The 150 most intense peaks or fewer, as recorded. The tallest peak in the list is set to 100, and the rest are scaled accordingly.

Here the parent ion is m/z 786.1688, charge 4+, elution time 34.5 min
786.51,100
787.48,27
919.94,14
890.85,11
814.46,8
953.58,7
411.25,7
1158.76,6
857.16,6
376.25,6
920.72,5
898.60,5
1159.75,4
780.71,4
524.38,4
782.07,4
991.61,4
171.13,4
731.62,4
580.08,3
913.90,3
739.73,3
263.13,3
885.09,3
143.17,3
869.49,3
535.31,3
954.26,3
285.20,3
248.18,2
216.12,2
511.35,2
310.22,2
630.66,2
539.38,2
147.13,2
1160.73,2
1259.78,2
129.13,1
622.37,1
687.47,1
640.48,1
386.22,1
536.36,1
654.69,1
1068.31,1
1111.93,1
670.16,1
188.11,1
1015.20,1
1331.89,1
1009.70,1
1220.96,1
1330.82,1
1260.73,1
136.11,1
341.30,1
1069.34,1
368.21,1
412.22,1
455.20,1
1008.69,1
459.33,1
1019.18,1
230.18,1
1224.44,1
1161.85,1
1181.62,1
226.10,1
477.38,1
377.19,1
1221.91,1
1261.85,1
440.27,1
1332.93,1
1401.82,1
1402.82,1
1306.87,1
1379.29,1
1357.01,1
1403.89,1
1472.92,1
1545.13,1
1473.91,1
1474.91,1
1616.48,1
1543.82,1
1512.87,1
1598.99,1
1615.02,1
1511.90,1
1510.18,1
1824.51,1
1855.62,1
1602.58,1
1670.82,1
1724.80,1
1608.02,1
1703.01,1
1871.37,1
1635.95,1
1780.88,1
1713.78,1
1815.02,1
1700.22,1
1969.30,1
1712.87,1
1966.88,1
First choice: VANTSTQTM(ox)GPR(me2)PAAAAAAATPAVRTVPQYK - 55%
Neutral mass: 3140.646 Da
Marked peaks: 129.13 y1-H2O+ | 136.11 Imm-Y | 147.13 y1+ | 171.13 b2+ | 285.20 b3+ | 310.22 y2+ | 386.22 b4+ | 455.20 b5-H2O+ | 535.31 y4+ | 536.36 y4+ 13C | 539.38 y16+++ | 580.08 y10++ | 630.66 y11++ | 731.62 y22+++ | 780.71 y23+++ | 782.07 p-H2O++++ | 814.46 y24+++ | 857.16 y25+++ | 890.85 y26+++ | 919.94 y27+++ | 953.58 y28+++ | 991.61 y29+++ | 1015.20 y30+++ | 1068.31 y21++ | 1158.76 y10+ | 1159.75 y10+ 13C | 1220.96 y24++ | 1259.78 y11+ | 1260.73 y11+ 13C | 1330.82 y12+ | 1401.82 y13+ | 1402.82 y13+ 13C | 1472.92 y14+ | 1473.91 y14+ 13C | 1543.82 y15+

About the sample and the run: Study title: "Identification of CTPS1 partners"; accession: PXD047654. Taxon: Homo sapiens. The study asks which proteins associate with the CTP synthetase CTPS1. GFP-tagged CTPS1 or GFP alone was stably expressed in CTPS1-knockout HEK293T cells and pulled down with anti-GFP beads for interactor identification by LC-MS/MS, with four independent samples per bait. Conditions of this sample: strain: HEK293T; material: cells; extract: GFP-Trap immunoprecipitate, on-bead tryptic digest. The proteins were cleaved with trypsin. Fragmentation was carried out by HCD, with Orbitrap Fusion as the instrument. The fragment scans are low resolution (about ±0.5 m/z).